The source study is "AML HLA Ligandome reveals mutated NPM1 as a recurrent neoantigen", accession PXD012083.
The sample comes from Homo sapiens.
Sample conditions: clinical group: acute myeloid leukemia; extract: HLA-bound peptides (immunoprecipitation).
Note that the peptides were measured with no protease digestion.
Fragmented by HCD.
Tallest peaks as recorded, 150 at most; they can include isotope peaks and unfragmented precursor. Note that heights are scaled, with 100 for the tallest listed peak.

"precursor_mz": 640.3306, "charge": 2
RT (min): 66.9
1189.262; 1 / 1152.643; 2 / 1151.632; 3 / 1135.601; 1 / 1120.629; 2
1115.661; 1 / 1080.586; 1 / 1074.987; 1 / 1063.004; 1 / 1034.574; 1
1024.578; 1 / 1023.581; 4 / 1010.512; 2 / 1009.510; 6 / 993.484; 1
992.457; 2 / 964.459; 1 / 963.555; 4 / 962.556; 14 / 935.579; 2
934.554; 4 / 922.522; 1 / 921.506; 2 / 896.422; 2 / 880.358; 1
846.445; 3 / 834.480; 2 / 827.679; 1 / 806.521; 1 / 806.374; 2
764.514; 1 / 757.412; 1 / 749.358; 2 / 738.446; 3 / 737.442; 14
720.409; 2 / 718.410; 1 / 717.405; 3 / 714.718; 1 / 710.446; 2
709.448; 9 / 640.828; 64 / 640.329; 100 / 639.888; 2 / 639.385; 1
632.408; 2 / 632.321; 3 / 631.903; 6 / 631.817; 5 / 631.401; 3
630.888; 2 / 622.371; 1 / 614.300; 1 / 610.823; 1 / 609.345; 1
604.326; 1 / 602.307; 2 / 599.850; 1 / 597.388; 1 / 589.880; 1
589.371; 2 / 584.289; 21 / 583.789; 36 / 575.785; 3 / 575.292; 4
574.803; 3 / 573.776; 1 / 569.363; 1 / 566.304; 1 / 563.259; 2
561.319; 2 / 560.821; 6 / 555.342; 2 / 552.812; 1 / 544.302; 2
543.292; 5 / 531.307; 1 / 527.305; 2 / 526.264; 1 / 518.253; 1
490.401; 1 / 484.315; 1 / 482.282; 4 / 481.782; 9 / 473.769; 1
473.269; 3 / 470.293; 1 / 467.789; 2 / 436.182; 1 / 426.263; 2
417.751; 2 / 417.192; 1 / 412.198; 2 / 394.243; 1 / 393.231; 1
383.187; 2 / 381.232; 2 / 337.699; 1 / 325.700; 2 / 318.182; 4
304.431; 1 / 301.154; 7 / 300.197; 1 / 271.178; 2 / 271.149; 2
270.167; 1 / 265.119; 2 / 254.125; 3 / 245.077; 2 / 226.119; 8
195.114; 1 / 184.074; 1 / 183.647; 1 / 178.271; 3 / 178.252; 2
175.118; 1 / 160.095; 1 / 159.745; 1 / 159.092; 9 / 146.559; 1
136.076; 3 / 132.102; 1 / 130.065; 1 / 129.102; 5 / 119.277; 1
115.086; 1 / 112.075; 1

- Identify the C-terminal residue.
  L/I (leucine or isoleucine).

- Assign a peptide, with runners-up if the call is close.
    NRYESVGWRL - 0.99

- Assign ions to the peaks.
  132.102 is y1, 136.076 is Imm-Y, 159.092 is Imm-W, 160.095 is Imm-W isotope, 254.125 is b2-NH3, 271.149 is b2, 271.178 is y2-NH3, 417.192 is b3-NH3, 531.307 is y4, 563.259 is b4, 574.803 is y9-NH3++, 631.817 is parent-NH3++, 632.321 is parent-NH3++ isotope, 640.329 is parent++, 640.828 is parent++ isotope, 717.405 is y6, 718.410 is y6 isotope, 749.358 is b6, 806.374 is b7, 846.445 is y7, 964.459 is a8, 992.457 is b8, 1009.510 is y8, 1010.512 is y8 isotope

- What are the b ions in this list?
  b2, b4, b6, b7 and b8.

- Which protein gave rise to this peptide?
  Rho GTPase-activating protein 11A (ARHGAP11A, Q6P4F7), residues 455 to 464.

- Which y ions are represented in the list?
  y1, y4, y6, y7 and y8.